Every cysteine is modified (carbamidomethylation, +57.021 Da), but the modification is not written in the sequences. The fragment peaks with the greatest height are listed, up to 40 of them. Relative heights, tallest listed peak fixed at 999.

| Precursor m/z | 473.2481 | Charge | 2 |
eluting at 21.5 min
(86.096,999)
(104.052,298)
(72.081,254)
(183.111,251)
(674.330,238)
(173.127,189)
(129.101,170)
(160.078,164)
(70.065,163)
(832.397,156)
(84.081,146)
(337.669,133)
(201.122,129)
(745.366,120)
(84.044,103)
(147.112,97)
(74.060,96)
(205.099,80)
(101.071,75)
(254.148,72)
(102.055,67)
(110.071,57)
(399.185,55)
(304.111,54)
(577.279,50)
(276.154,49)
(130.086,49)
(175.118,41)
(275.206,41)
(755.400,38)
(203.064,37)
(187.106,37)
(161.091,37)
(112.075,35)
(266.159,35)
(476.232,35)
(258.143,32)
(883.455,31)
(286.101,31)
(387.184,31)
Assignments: 147.112 = y1, 276.154 = y2, 476.232 = y4, 577.279 = y5, 674.330 = y6, 337.669 = y6^2+, 745.366 = y7, 832.397 = y8, 201.122 = b2, 129.101 = y1-18, 130.086 = y1-17, 258.143 = y2-18, 387.184 = y3-18, 183.111 = b2-18, 254.148 = b3-18, 173.127 = a2, 399.185 = PTAE internal, 70.065 = imm(P), 74.060 = imm(T), 84.044 = imm(E-18), 84.081 = imm(K-17), 86.096 = imm(L/I), 102.055 = imm(E)
ID: ISAPTAEEK
Posterior probability: 99%
Modifications: none; Formula: C40H68N10O16; Monoisotopic mass: 944.4815 Da; Error: +0.2 ppm; Share of listed intensity explained: 72%; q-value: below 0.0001; From protein: Cytohesin 1a (CYTH1, A0A671YRR8); Order not fixed by the main ion series: A6-E7

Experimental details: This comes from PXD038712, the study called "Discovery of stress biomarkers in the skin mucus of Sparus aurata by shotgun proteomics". The sample was sourced from Sparus aurata. The peptides come from proteins digested with trypsin. Instrument | Q Exactive.